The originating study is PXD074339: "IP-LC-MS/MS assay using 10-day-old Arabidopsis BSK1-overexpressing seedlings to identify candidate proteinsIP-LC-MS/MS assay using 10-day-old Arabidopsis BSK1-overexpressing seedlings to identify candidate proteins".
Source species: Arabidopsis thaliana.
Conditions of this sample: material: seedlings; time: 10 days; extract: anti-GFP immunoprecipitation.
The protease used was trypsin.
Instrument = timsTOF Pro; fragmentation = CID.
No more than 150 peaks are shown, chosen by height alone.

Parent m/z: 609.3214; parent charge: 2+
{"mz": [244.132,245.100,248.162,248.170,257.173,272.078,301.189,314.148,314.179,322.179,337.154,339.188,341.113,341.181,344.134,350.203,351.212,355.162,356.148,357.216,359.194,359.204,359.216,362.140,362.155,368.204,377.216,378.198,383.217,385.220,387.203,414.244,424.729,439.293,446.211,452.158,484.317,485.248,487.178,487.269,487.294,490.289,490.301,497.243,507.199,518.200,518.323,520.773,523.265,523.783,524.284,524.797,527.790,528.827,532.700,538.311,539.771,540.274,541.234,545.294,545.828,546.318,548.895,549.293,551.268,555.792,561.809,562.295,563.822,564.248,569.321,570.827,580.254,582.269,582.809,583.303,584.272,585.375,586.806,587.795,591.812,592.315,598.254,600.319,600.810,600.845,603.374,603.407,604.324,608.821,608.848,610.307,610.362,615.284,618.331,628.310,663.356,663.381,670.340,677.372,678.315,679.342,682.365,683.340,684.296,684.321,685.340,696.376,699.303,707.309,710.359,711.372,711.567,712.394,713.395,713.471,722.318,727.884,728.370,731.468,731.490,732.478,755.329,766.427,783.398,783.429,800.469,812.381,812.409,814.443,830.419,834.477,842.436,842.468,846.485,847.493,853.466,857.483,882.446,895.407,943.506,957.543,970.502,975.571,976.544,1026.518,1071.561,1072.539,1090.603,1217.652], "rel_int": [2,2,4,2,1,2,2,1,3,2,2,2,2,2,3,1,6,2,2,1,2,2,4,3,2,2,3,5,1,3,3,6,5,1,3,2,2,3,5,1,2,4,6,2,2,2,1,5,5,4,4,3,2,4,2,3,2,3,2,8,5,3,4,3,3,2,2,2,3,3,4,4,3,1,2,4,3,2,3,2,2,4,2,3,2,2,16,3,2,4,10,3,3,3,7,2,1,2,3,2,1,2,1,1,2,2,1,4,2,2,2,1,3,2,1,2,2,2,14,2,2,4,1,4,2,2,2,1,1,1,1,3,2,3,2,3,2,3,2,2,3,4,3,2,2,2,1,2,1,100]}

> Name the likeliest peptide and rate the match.
1) GANEDKLIETK (near certain, 99%)

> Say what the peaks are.
248.162 y2, 490.289 y4, 603.374 y5, 731.468 y6, 846.485 y7, 545.294 y9^2+, 487.178 b5, 615.284 b6, 728.370 b7, 970.502 b9, 359.194 y3-H2O, 585.375 y5-H2O, 713.471 y6-H2O, 957.543 y8-H2O, 1071.561 y9-H2O, 1072.539 y9-NH3, 598.254 b6-NH3, 710.359 b7-H2O, 600.319 precursor-H2O^2+, 600.810 precursor-NH3^2+

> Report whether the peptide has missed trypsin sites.
No cut occurred after K6, so the count is 1.

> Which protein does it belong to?
Ribosome biogenesis protein BOP1 homolog (BOP1, F4IH25), residues 7 to 17 (shared; other genes: 4).

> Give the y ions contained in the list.
y2, y4, y5, y6, y7 and y9.